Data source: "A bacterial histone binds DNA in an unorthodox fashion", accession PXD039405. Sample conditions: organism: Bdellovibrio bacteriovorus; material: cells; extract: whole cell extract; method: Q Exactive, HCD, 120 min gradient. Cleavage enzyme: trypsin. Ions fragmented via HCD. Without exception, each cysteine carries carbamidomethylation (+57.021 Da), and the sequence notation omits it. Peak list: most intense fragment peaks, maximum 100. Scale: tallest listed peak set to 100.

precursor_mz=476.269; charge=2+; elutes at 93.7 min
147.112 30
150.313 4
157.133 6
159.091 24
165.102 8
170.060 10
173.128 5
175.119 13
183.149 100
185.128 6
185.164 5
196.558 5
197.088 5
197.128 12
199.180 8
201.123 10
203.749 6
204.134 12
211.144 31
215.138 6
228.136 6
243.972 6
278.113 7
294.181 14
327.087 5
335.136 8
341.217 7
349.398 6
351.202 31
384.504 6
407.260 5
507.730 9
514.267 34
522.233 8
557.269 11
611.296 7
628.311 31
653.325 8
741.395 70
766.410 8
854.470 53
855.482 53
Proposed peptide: PLLNYGFK
Confidence: 0.99
Elemental formula: C47H70N10O11
Intensity explained: 60%
Backbone bonds with an ion: 7 of 7
Organism: Bdellovibrio bacteriovorus
Observed mass: 950.523 Da
Order not fixed by the main ion series: none
Fragment matches: a2+ 183.149; y6+ 741.395; y7+ 854.470; y4+ 514.267; b2+ 211.144; y3+ 351.202; y5+ 628.311; y1+ 147.112; y2+ 294.181; internal NYG 335.136; internal LLN 341.217; internal NY 278.113; internal LN 228.136